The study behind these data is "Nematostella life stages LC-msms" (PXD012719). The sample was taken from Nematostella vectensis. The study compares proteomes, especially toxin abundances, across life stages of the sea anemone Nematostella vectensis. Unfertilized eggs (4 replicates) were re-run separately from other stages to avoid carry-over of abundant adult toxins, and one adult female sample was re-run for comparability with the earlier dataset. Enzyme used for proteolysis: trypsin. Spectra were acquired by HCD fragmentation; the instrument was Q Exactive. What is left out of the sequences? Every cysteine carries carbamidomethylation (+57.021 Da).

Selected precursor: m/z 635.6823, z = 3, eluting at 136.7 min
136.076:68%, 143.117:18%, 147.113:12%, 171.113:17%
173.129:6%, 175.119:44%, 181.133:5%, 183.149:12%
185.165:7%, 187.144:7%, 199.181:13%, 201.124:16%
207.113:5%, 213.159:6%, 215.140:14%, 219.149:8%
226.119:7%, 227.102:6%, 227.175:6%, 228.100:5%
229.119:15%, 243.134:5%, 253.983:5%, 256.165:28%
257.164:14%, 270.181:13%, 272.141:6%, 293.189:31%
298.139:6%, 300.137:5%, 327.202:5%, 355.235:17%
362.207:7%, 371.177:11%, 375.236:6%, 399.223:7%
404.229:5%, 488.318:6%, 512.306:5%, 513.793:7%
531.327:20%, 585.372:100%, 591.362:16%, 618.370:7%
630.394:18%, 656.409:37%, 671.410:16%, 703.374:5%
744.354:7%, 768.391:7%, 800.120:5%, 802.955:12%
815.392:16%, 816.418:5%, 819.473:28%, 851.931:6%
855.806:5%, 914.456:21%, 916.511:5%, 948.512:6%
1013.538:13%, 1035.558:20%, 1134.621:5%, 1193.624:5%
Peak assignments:
Imm-Y: 136.076
a2: 143.117
b2: 171.113
internal-IS-CO: 173.129
y1: 175.119
internal-LV-CO: 185.165
internal-II-CO: 199.181
internal-IS: 201.124
internal-LV: 213.159
internal-EI-CO: 215.140
internal-II: 227.175
internal-VE: 229.119
internal-EI: 243.134
b3: 270.181
y5 2+: 293.189
y3: 375.236
b4: 399.223
y4: 488.318
b5: 512.306
y5: 585.372
y6: 656.409
y7: 819.473
y8: 948.512
y9: 1035.558
y11: 1193.624
Best hit: GLVEIISSASEYAPLSIR, probability 0.99
Mods: none
Chemical formula: C85H141N21O28
Matched intensity: 57%
Bond coverage: 13 of 17
Taxon: Nematostella vectensis
Measured neutral mass: 1904.025 Da
Stretches of unproven order: G1-L2, I6-S7, S8-A9, S16-I17